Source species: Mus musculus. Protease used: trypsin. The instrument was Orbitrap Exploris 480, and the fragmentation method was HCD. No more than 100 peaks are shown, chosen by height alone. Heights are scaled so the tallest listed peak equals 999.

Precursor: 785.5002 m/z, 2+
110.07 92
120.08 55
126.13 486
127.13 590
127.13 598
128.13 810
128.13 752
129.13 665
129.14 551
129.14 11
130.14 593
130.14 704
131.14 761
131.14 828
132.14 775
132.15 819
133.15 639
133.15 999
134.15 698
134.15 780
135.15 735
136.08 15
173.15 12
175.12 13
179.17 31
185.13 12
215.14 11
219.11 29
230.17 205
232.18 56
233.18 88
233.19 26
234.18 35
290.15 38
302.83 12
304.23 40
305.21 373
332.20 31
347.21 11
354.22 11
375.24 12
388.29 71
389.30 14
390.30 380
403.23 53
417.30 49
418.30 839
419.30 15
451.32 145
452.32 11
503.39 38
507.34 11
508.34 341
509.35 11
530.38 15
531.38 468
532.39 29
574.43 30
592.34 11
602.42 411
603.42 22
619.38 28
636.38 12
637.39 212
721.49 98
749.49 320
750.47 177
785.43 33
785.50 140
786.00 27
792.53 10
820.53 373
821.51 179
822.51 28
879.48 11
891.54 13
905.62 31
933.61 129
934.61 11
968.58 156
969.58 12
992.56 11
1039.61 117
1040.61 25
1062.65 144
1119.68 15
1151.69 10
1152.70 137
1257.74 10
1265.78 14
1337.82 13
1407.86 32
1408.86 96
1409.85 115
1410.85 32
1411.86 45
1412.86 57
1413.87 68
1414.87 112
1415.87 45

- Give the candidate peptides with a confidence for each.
  (tmtpro)-IIAFALEGK(tmtpro) [0.99]

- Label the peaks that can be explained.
  immonium F 120.08; tag reporter 126.13; tag reporter 127.13; tag reporter 127.13; tag reporter 128.13; tag reporter 128.13; tag reporter 129.13; tag reporter 129.14; tag reporter 129.14; tag reporter 130.14; tag reporter 130.14; tag reporter 131.14; tag reporter 131.14; tag reporter 132.14; tag reporter 132.15; tag reporter 133.15; tag reporter 133.15; tag reporter 134.15; tag reporter 134.15; tag reporter 135.15; internal IA 185.13; internal AF 219.11; internal AFA 290.15; tag ion 305.21; internal IAF 332.20; a1 390.30; internal IAFA 403.23; b1 418.30; b1 isotope 419.30; y1 451.32; y1 isotope 452.32; a2 503.39; y2 508.34; y2 isotope 509.35; b2 531.38; b2 isotope 532.39; a3 574.43; b3 602.42; b3 isotope 603.42; y3-H2O 619.38; y3 637.39; a4 721.49; b4 749.49; y4 750.47; parent++ 785.50; parent++ isotope 786.00; a5 792.53; b5 820.53; y5 821.51; y5 isotope 822.51; a6 905.62; b6 933.61; b6 isotope 934.61; y6 968.58; y6 isotope 969.58; y7 1039.61; y7 isotope 1040.61; b7 1062.65; b8 1119.68; y8 1152.70

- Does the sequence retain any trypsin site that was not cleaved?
  No site was missed.

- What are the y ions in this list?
  y1, y2, y3, y4, y5, y6, y7 and y8.